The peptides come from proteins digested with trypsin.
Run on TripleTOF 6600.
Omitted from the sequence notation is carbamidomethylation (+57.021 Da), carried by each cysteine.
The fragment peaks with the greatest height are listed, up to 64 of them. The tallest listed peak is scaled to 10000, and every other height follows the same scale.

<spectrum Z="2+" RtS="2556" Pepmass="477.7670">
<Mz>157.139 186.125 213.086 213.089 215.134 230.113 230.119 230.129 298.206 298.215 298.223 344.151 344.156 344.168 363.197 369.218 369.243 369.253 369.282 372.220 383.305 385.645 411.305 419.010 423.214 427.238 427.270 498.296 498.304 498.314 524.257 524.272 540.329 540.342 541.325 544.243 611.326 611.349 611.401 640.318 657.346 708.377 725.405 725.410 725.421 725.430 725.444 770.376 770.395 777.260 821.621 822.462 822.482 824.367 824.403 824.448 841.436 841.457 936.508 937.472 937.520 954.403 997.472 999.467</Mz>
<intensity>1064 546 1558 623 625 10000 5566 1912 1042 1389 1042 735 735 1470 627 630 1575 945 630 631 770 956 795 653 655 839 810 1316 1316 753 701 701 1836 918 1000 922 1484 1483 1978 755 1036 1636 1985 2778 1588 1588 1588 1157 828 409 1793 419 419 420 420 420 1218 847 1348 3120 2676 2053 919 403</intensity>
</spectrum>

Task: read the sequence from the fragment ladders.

Taking the precursor at m/z 477.7670 with its charge of 2+, we get a neutral mass of 953.519 Da.

y series, reading in from the C-terminus, initial value water plus a proton (19.018):
y2 230.113: +211.095 = maybe N + P; order not shown
y3 344.156: +114.043 = N
y5 544.243: +200.087 = maybe A + E; order not shown
y7 770.395: +226.152 = tentatively L/I + L/I
y8 841.436: +71.041 = A
The whole peptide (MH+) lies 113.09 above the last y ion, matching L/I

Beginning at a proton (1.007), read the b ions from the N-terminus:
b(n) 298.215: +297.208 = a stretch of undetermined residues
b(n) 540.342: +242.127 = maybe E + L/I, or K + N; order not shown
b(n) 725.421: +185.079 = maybe A + N, or G + Q; order not shown
b(n) 822.462: +97.041 = P
The last b ion falls 114.05 short of MH+ minus water, which corresponds to N

b 298.215 plus y 770.395 differs from the neutral mass plus two protons by 113.08 = L/I
b 298.215 plus y 544.243 differs from the neutral mass plus two protons by 113.08 = L/I
b 540.342 plus y 544.243 differs from the neutral mass plus two protons by 129.05 = E
b 540.342 plus y 344.156 differs from the neutral mass plus two protons by 71.04 = A

The match is the peptide IAILEANPN. Its calculated mass is 953.518 Da. Note that the steps do not separate L from I.

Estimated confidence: 99%
Fragment annotation: [(213.09, "y2-NH3"), (230.11, "y2"), (298.22, "b3"), (344.16, "y3"), (540.34, "b5"), (544.24, "y5"), (725.42, "b7"), (770.40, "y7"), (822.46, "b8"), (824.40, "y8-NH3"), (841.44, "y8")]